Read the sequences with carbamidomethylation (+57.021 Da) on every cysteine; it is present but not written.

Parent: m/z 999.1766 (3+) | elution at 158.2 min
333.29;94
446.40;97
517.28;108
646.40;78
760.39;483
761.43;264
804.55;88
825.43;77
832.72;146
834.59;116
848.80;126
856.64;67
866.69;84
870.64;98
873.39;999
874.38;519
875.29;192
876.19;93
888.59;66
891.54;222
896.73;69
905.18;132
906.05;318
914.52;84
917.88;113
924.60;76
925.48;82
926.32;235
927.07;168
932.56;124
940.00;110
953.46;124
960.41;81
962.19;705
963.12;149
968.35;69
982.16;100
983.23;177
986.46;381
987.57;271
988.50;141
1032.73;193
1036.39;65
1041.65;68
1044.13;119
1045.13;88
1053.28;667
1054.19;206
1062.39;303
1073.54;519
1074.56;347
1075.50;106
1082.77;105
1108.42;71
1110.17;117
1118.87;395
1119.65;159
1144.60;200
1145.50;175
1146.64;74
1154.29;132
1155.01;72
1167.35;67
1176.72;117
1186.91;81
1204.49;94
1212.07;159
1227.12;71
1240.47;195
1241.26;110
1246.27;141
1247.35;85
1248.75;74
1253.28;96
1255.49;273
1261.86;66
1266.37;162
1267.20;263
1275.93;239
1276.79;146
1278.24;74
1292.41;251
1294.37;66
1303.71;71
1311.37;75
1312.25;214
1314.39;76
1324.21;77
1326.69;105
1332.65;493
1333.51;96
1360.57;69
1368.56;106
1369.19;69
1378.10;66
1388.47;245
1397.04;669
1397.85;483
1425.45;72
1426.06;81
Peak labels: 333.29 (y3) | 446.40 (y4) | 517.28 (y5) | 646.40 (y6) | 760.39 (y7) | 761.43 (y7 13C) | 873.39 (y8) | 874.38 (y8 13C) | 914.52 (b9-H2O) | 926.32 (b17^2+) | 932.56 (y17^2+ or b9) | 962.19 (b18^2+) | 968.35 (y9-H2O) | 986.46 (y9) | 987.57 (y9 13C) | 1032.73 (y19^2+) | 1062.39 (b20^2+) | 1073.54 (y10) | 1074.56 (y10 13C) | 1118.87 (b21^2+) | 1144.60 (y11) | 1145.50 (y11 13C) | 1154.29 (y22^2+) | 1212.07 (y23^2+) | 1240.47 (b23^2+) | 1255.49 (y24^2+) | 1275.93 (b24^2+) | 1326.69 (y13-H2O) | 1332.65 (b25^2+) | 1368.56 (y26^2+) | 1397.04 (b26^2+) | 1425.45 (b27^2+)
Interpretation: IFLISDGSVAEDKFEEAASIINEALEGK (secure)
PTMs: none
Theoretical neutral mass: 2994.5074 Da
Explained intensity: 51%
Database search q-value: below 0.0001
Precursor neutral mass: 2994.508 Da
Residues whose order the peaks leave open: I1-F2, G7-V9, A10-A17

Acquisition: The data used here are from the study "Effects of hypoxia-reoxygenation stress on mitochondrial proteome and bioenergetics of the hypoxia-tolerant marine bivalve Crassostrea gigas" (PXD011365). The biological source of the sample is Magallana gigas. Conditions of this sample: material: gill mitochondria; extract: phosphoprotein-enriched mitochondrial proteins. The protein sample was treated with trypsin for digestion. Precursor fragmentation: CID. Fragment masses are of low resolution, good to about 0.5 m/z.